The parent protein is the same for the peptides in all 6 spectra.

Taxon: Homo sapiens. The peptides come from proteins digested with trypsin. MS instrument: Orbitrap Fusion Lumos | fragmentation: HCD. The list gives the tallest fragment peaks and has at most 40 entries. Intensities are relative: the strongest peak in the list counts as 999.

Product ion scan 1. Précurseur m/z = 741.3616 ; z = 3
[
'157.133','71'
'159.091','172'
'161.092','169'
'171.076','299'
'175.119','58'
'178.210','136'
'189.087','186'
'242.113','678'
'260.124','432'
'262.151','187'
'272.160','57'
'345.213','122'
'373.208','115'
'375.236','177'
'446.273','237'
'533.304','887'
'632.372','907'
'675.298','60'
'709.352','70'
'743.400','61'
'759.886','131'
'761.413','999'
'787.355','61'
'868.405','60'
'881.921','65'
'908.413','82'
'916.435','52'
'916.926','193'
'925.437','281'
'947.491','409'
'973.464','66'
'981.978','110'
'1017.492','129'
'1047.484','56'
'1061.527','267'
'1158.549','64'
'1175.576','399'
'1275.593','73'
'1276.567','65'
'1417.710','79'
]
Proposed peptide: TSALSDETK[GG]NNWEVSALSR (0.99)
Peaks accounted for:
mz,ion
159.091,imm(W)
161.092,a2+
171.076,b2-H2O+
175.119,y1+
189.087,b2+
242.113,b3-H2O+
260.124,b3+
262.151,y2+
272.160,internal-SAL
345.213,a4+
373.208,b4+
375.236,y3+
446.273,y4+
533.304,y5+
632.372,y6+
743.400,y7-H2O+
759.886,y12++
761.413,y7+
881.921,y14++
916.435,y15-H2O++
916.926,y15-NH3++
925.437,y15++
947.491,y8+
973.464,y16-NH3++
981.978,y16++
1017.492,y17++
1047.484,b9+
1061.527,y9+
1158.549,y10-NH3+
1175.576,y10+
1417.710,y11+

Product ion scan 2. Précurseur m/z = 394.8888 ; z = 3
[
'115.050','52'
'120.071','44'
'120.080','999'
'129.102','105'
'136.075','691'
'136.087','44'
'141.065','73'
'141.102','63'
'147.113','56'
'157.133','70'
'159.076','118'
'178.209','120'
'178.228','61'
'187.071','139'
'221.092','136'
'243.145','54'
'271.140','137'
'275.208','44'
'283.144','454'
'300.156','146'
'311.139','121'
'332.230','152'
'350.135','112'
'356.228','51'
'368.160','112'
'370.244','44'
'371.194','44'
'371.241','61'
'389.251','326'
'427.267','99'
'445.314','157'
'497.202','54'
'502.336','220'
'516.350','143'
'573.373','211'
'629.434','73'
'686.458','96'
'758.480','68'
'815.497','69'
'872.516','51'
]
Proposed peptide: FYGELALK[GG]K (0.99)
Peaks accounted for:
mz,ion
120.080,imm(F)
129.102,y1-H2O+
136.075,imm(Y)
147.113,y1+
159.076,internal-GE-CO
187.071,internal-GE
221.092,internal-YG
283.144,a2+
300.156,internal-GEL
311.139,b2+
350.135,internal-YGE
356.228,internal-LK[GG]
368.160,b3+
371.194,internal-GELA
371.241,y2-H2O+
389.251,y2+
427.267,internal-ALK[GG]
497.202,b4+
502.336,y3+
573.373,y4+
686.458,y5+
815.497,y6+
872.516,y7+

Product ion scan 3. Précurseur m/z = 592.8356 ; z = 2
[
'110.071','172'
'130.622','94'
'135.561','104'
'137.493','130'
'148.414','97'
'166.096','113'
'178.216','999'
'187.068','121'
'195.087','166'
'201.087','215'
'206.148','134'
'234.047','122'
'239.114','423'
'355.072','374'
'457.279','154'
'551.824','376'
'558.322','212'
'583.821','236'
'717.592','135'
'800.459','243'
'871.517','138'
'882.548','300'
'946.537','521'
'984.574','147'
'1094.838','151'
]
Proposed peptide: AELAK[GG]TPVNK (0.99)
Peaks accounted for:
mz,ion
201.087,b2+
457.279,y4+
558.322,y5+
583.821,p-H2O++
800.459,y6+
871.517,y7+
984.574,y8+

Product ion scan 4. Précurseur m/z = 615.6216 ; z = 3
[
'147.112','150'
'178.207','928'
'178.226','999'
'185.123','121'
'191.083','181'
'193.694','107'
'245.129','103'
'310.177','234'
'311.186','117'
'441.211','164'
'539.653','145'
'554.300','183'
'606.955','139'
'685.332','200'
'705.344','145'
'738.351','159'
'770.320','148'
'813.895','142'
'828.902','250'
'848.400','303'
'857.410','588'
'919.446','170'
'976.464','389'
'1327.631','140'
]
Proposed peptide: MSGK[GG]HDVGAYMLMYK (0.99)
Peaks accounted for:
mz,ion
147.112,y1+
191.083,a2+
310.177,y2+
441.211,y3+
554.300,y4+
685.332,y5+
770.320,b6+
813.895,y13++
848.400,y6+
857.410,y14++
919.446,y7+
976.464,y8+
1327.631,y11+

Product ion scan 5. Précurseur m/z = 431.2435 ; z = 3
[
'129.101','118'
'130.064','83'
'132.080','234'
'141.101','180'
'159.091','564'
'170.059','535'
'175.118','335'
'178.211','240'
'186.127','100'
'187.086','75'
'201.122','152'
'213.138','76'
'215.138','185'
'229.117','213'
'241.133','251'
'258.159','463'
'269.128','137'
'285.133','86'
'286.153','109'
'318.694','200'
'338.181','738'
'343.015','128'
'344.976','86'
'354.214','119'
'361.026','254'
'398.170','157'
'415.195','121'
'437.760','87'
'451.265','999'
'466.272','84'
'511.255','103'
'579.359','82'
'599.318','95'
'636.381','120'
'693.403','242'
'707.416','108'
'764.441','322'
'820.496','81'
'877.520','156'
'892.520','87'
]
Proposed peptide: WVELAK[GG]LYR (0.99)
Peaks accounted for:
mz,ion
159.091,imm(W)
175.118,y1+
201.122,internal-VE-CO
229.117,internal-VE
258.159,a2+
286.153,b2+
338.181,y2+
415.195,b3+
451.265,y3+
599.318,b5+
693.403,y4+
764.441,y5+
877.520,y6+

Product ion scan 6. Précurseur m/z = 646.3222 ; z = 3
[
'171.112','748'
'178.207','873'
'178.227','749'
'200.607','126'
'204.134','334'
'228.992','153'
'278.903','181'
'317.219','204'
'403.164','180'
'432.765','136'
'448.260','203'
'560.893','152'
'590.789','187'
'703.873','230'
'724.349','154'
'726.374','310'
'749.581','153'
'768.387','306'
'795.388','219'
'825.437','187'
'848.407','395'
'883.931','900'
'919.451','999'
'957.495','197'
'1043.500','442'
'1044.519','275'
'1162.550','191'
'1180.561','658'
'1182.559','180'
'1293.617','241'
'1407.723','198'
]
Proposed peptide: VAAC[Carbamidomethyl]ELLHSMVMFMLGK (0.99)
Peaks accounted for:
mz,ion
171.112,b2+
204.134,y2+
317.219,y3+
403.164,internal-C[Carbamidomethyl]EL
448.260,y4+
590.789,y10++
703.873,y12++
726.374,y6+
768.387,y13++
825.437,y7+
848.407,y14++
883.931,y15++
919.451,y16++
1043.500,y9+
1162.550,y10-H2O+
1180.561,y10+

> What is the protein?
DNA-dependent protein kinase catalytic subunit (PRKDC, P78527).